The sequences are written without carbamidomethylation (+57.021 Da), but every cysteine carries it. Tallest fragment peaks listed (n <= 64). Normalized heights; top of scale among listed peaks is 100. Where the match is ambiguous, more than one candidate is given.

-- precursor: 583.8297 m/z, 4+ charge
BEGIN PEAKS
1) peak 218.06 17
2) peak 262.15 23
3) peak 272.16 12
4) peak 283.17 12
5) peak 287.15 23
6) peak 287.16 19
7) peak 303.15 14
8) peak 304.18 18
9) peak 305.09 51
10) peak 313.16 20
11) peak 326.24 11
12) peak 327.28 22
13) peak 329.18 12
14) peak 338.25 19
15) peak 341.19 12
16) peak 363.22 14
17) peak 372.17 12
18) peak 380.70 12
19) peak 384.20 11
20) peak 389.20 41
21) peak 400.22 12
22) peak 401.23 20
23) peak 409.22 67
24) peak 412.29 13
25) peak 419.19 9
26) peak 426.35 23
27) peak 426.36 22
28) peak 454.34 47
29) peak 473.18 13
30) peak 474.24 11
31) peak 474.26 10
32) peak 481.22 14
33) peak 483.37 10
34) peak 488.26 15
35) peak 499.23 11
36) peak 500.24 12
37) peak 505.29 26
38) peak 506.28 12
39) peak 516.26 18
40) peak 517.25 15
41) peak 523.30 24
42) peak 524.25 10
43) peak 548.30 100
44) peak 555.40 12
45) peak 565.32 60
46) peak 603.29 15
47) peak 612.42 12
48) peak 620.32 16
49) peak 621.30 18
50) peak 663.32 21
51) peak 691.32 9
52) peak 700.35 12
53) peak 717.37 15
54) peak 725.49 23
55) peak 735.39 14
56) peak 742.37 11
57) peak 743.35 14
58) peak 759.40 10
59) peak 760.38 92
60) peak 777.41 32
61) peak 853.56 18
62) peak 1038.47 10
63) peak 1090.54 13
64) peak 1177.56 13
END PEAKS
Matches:
1. KIIVLTGAGVSVSCGIPDFRSR: high
Theoretical neutral mass: 2331.2733 Da; Precursor error: +7.0 ppm; Cleavages seen: 8 of 21; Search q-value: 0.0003; Species: Homo sapiens; Stretches of unproven order: I2-V4, L5-G7, A8-G9, V10-C14, G15-I16, P17-D18, F19-R20, S21-R22
Interpreted peaks: internal CG (218.06), y2 (262.15), internal LTG (272.16), y4 2+ (283.17), internal FR (304.18), internal SCG (305.09), internal IIV (326.24), a3 (327.28), b3-NH3 (338.25), y6-NH3 2+ (380.70), y6 2+ (389.20), y3-NH3 (401.23), a4 (426.35), b4 (454.34), y8 2+ (474.26), internal PDFR (516.26), y4-NH3 (548.30), y4 (565.32), internal PDFRS (603.29), y5-NH3 (663.32), b7 (725.49), y21 3+ (735.39), y6-H2O (759.40), y6-NH3 (760.38), y6 (777.41), b9 (853.56), y10-NH3 (1177.56)

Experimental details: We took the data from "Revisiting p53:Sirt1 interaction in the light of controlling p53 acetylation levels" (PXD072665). Material from Homo sapiens was analysed. The study examines how the deacetylase Sirt1 binds and deacetylates the tumor suppressor p53, using recombinant proteins expressed in E. coli. Acetylated and non-acetylated p53 variants (monomeric, dimeric, tetrameric) were incubated with Sirt1 and analysed by native MS, time-resolved deacetylation LC-MS and DSBU cross-linking MS. Recorded for this sample: material: recombinant Sirt1; treatment: DSBU cross-linking; extract: AspN and trypsin digest. Enzyme: trypsin.